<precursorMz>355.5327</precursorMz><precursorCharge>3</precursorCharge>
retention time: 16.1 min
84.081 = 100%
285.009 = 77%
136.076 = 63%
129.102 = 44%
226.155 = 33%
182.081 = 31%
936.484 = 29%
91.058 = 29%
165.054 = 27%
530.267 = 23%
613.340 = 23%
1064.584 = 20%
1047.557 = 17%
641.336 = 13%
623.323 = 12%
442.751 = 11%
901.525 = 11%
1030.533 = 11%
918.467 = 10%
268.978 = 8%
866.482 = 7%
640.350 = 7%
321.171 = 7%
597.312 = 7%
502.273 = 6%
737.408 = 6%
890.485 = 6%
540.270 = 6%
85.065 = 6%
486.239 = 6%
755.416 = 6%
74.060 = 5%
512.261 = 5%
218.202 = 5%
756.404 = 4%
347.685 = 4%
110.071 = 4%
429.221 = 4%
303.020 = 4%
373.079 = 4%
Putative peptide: KTRGNTPKY 0.90
Calculated mass: 1063.5774 Da
Bond coverage: 3 of 8
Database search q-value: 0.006
Protein match: Nucleolar protein 56 (NOP56, O00567)
Position in protein: 340-348
Taxon: Homo sapiens
Precursor neutral mass: 1063.576 Da
Order not shown by the fragments: T2-P7
Peak annotations:
immonium T: 74.060
immonium K-NH3: 84.081
immonium Y: 136.076
y1: 182.081
b6-NH3++: 321.171
internal TRGN: 429.221
b6-H2O: 640.350
b6-NH3: 641.336
b7-H2O: 737.408
b7: 755.416
b8-NH3: 866.482
y8-H2O: 918.467
y8: 936.484
precursor: 1064.584

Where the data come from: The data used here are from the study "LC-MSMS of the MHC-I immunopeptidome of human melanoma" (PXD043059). Sample from Homo sapiens. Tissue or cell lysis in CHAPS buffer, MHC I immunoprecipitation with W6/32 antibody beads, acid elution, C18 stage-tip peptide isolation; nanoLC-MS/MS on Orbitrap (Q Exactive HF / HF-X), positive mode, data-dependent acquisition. Sample details: extract: MHC class I immunoprecipitated peptides. The peptides were analyzed without enzymatic digestion.